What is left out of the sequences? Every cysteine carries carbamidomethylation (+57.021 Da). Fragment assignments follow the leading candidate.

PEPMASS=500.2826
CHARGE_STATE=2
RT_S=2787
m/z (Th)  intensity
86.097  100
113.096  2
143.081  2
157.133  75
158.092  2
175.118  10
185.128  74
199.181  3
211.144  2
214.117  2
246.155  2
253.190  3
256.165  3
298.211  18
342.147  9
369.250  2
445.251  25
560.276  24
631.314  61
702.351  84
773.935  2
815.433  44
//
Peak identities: y1 (175.12) | y2 (246.16) | y4 (445.25) | y5 (560.28) | y6 (631.31) | y7 (702.35) | y8 (815.43) | b2 (185.13) | b3 (298.21) | b4 (369.25) | y1-17 (158.09) | a2 (157.13) | int. AA (143.08) | int. LAA (256.17) | imm L/I (86.10)
Interpretation: ALLAADQAAR - confident
Mods: none | Chemical formula: C42H74N14O14 | Error: -0.2 ppm | Explained intensity: 96% | Species: Chlamydomonas reinhardtii | Observed mass: 998.551 Da

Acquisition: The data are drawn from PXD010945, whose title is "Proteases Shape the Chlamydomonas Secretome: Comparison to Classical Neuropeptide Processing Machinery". Taxonomy: Chlamydomonas reinhardtii. Conditions of this sample: material: soluble secretome of mating gametes; extract: SDS-PAGE gel slice, tryptic digest. Protease for the digest: trypsin. For these measurements the instrument was Orbitrap Fusion.